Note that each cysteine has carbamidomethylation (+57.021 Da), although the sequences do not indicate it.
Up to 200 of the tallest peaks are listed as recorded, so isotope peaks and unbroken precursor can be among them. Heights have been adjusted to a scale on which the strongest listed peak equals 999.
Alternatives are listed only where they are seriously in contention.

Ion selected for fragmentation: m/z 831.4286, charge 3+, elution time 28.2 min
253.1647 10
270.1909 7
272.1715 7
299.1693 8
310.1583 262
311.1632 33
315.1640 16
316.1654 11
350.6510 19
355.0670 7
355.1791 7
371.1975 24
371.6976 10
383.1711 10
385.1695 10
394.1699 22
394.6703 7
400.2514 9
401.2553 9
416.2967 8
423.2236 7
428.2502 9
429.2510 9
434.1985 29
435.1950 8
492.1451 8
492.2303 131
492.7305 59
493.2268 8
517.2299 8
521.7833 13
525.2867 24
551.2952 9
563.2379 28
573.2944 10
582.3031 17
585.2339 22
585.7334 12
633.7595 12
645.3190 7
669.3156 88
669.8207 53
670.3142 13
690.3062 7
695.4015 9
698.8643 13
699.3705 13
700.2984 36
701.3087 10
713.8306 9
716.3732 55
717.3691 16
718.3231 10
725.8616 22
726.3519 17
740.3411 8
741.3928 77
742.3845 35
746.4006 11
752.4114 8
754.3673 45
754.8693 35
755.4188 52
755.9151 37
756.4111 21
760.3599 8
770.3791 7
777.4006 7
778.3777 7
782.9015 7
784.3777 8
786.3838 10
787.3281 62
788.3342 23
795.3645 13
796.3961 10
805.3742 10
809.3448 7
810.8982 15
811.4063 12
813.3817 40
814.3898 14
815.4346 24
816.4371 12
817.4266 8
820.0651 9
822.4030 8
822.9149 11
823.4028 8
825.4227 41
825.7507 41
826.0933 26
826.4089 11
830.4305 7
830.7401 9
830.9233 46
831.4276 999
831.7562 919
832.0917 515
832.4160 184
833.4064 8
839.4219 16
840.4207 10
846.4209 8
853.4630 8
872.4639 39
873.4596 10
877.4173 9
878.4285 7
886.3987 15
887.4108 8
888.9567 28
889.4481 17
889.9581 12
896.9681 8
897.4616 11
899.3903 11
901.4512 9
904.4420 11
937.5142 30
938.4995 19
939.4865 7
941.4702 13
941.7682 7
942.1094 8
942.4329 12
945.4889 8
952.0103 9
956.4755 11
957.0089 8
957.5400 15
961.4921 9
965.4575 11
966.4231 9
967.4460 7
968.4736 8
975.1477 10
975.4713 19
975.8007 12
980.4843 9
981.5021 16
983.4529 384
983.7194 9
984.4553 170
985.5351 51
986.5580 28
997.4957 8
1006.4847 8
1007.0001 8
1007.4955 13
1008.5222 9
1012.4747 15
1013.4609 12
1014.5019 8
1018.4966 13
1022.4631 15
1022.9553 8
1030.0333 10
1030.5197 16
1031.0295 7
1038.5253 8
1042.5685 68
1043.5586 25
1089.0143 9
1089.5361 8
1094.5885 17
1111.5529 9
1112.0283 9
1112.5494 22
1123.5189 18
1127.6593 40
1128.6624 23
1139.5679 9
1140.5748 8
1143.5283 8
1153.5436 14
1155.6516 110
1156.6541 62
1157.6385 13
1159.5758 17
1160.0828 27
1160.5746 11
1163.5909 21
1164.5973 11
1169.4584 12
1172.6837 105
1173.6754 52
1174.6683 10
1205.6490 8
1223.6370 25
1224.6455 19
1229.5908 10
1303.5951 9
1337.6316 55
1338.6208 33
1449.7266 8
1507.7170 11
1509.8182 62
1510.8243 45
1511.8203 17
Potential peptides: {"IRFPSDVGLGIK(bio)PVSHEGSDR": "fairly confident"}
Modifications: biotinylation on K12
Formula: C109H174N32O33S
Mass error: -0.1 ppm
Intensity explained: 68%
Bond coverage: 15 of 20
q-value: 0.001
Observed mass: 2491.264 Da
Order taken from the database: I1-R2, P4-D6, G18-D20
Ions assigned: b2-NH3 253.1647 | b2 270.1909 | y6 2+ 350.6510 | y7-H2O 2+ 385.1695 | y7 2+ 394.1699 | y7 2+ M+1 394.6703 | y4 434.1985 | y8-NH3 2+ 435.1950 | y9 2+ 492.2303 | y9 2+ M+1 492.7305 | b10 2+ 521.7833 | internal-GIK(bio) 525.2867 | internal-K(bio)PV 551.2952 | y5 563.2379 | y10 2+ 669.3156 | y10 2+ M+1 669.8207 | y6 700.2984 | b6 716.3732 | y11 2+ 725.8616 | b12-H2O 2+ 746.4006 | y12 2+ 754.3673 | y12 2+ M+1 754.8693 | b12 2+ 755.4188 | b12 2+ M+1 755.9151 | b12 2+ M+2 756.4111 | y7 787.3281 | y7 M+1 788.3342 | y13 2+ 810.8982 | y13 2+ M+1 811.4063 | b7 815.4346 | b7 M+1 816.4371 | precursor-H2O 3+ 825.4227 | precursor-H2O 3+ M+1 825.7507 | precursor 3+ 831.4276 | precursor 3+ M+1 831.7562 | precursor 3+ M+2 832.0917 | y14 2+ 839.4219 | b14 2+ 853.4630 | b8 872.4639 | b8 M+1 873.4596 | y8 886.3987 | y15 2+ 888.9567 | b16-NH3 2+ 957.0089 | y9-H2O 965.4575 | y9-NH3 966.4231 | y9 983.4529 | y9 M+1 984.4553 | b9 985.5351 | b17 2+ 1030.0333 | y18 2+ 1038.5253 | b10 1042.5685 | y19 2+ 1112.0283 | a11 1127.6593 | a11 M+1 1128.6624 | b11 1155.6516 | b11 M+1 1156.6541 | b20 2+ 1159.5758 | b20 2+ M+1 1160.0828 | b20 2+ M+2 1160.5746 | y10 1337.6316 | y12 1507.7170 | b12 1509.8182 | b12 M+1 1510.8243 | b12 M+2 1511.8203

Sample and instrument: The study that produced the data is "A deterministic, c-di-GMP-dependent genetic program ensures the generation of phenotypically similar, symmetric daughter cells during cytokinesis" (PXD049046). Species of origin: Myxococcus xanthus. Sample details: material: cells; treatment: biotin 100 µM and cephalexin 35 µg/ml; time: 4 h; medium: 1% CTT liquid medium; extract: streptavidin enrichment of biotinylated proteins, on-bead tryptic digest. Peptides were generated by digestion with trypsin. Recorded with HCD fragmentation (instrument: Orbitrap Exploris 480).